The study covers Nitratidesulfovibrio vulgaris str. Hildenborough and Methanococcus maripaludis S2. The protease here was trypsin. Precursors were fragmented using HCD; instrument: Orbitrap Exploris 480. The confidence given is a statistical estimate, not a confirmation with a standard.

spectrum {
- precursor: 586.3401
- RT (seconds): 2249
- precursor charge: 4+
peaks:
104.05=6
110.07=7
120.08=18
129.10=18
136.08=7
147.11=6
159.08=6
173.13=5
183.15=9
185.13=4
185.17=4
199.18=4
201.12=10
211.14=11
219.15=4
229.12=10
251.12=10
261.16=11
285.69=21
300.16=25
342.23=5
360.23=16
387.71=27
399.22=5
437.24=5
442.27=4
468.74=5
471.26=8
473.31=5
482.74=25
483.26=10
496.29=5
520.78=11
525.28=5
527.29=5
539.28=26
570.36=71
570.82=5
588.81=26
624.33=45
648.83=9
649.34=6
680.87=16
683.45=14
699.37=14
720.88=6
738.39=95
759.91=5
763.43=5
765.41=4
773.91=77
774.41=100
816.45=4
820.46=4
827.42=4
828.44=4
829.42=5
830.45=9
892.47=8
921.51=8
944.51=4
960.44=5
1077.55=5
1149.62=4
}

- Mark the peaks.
  147.11	y1 +K
261.16	y2 +N
360.23	y3 +V
473.31	y4 +I
570.36	y5 +P
285.69	y5^2+
683.45	y6 +L
342.23	y6^2+
482.74	b9^2+
1077.55	b10 +I
539.28	b10^2+
588.81	b11^2+ +V
624.33	b12^2+ +A
680.87	b13^2+ +L
738.39	b14^2+ +D
773.91	b15^2+ +A
830.45	b16^2+ +I
129.10	y1-H2O
183.15	internal LP-CO
185.13	internal AL
201.12	internal VE-CO
211.14	internal LP
229.12	internal VE
300.16	internal EAV
399.22	internal VALD
110.07	imm. H
774.41	b15^2+ M+1

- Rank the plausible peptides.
  ANGREAVEHIVALDAILPIVNK (prob. 99%)

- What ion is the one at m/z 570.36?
  m/z 570.36 is identified as y5, representing the last 5 residues (PIVNK), charge 1+.

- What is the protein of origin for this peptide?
  Phosphate-binding protein (pstS, Q728X5, Nitratidesulfovibrio vulgaris), residues 92 to 113.

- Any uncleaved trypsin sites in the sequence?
  Yes: after R4 (1 in all).